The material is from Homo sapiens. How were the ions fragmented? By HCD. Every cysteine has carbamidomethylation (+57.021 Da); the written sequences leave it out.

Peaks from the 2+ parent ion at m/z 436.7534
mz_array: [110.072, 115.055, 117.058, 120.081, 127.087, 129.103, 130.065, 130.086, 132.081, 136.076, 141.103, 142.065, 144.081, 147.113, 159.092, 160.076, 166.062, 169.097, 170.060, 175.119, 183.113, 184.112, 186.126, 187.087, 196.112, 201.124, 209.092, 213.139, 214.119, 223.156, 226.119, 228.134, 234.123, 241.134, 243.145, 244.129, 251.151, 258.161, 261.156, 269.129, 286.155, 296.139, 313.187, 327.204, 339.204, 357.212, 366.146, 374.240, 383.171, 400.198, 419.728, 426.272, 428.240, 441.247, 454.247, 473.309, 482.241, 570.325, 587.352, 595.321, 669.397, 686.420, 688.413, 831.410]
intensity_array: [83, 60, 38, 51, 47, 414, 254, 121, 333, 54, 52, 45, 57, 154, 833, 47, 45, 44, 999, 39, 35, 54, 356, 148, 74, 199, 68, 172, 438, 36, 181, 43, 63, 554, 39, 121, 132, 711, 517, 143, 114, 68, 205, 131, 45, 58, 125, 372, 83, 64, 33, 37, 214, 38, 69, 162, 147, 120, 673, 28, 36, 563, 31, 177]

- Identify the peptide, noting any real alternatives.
  WVNVLNK
Conf.: almost certain

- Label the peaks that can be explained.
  [(129.10, "y1-18"), (130.09, "y1-17"), (147.11, "y1"), (159.09, "imm. W"), (186.13, "int VN-28"), (214.12, "int VN"), (228.13, "int LN"), (243.15, "y2-18"), (244.13, "y2-17"), (258.16, "a2"), (261.16, "y2"), (286.16, "b2"), (313.19, "int VNV"), (327.20, "int NVL"), (357.21, "y3-17"), (374.24, "y3"), (383.17, "b3-17"), (400.20, "b3"), (426.27, "int VNVL"), (428.24, "p-17(2+)"), (441.25, "int NVLN"), (473.31, "y4"), (482.24, "b4-17"), (570.33, "y5-17"), (587.35, "y5"), (595.32, "b5-17"), (669.40, "y6-17"), (686.42, "y6")]